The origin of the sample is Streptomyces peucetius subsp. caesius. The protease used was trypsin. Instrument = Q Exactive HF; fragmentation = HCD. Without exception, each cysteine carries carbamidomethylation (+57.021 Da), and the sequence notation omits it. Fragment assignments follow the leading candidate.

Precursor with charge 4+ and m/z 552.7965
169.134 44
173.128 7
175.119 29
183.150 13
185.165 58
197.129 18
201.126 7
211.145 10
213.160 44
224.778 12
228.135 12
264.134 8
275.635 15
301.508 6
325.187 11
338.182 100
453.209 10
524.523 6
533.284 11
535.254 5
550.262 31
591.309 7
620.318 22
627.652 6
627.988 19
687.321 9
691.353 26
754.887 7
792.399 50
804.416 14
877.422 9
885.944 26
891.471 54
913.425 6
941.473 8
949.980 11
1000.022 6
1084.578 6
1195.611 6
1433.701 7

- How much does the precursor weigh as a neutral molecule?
  It comes to 2207.157 Da, via (m/z − 1.00728) × 4.

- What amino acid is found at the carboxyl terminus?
  It is arginine (R).

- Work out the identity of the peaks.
  175.119 = y1; 183.150 = a2; 211.145 = b2; 275.635 = y4++; 325.187 = internal PVQ; 338.182 = y2; 453.209 = y3; 524.523 = y17++++; 550.262 = y4; 687.321 = y5; 754.887 = y12++; 804.416 = y13++; 885.944 = y14++; 913.425 = y7; 941.473 = y15-NH3++; 949.980 = y15++

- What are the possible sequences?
  LPVQYVIRPQTPEHPDYR [near certain]